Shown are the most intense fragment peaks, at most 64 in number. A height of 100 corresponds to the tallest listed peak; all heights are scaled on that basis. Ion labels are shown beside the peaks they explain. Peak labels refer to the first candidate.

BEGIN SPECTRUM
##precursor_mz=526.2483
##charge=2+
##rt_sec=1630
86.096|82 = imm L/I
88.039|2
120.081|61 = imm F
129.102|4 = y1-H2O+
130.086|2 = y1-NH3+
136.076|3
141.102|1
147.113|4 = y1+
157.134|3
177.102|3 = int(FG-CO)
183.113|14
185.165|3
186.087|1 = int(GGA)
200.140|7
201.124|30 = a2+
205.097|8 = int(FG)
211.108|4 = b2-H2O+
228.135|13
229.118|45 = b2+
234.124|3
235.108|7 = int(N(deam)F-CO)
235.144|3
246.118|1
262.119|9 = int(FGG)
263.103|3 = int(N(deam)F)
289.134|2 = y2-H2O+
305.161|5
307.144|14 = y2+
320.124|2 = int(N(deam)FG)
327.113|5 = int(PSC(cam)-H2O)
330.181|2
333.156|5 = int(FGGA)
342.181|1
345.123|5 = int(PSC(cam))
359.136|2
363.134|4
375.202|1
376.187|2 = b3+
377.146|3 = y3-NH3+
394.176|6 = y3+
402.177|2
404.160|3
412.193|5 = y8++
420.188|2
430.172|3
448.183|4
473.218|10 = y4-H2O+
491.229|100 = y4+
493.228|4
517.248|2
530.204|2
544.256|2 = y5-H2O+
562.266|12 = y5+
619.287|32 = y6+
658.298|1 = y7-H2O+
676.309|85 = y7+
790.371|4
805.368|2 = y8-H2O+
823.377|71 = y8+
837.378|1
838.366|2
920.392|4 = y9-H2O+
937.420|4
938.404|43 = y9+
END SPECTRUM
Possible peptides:
1. IN(deam)FGGAPSC(cam)K (0.98)
Modified residues: deamidation on N2 and carbamidomethylation on C9
Matched intensity: 87%
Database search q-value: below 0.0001
Observed mass: 1050.482 Da

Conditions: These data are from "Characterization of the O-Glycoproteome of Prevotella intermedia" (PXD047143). This sample is of Prevotella intermedia ATCC 25611 = DSM 20706 origin. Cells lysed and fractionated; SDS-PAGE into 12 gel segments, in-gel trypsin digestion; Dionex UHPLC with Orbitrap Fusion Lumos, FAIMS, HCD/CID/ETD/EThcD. Experimental condition: strain: ATCC 25611. Proteolysis was carried out with trypsin. Mass spectrometer used: Orbitrap Fusion Lumos.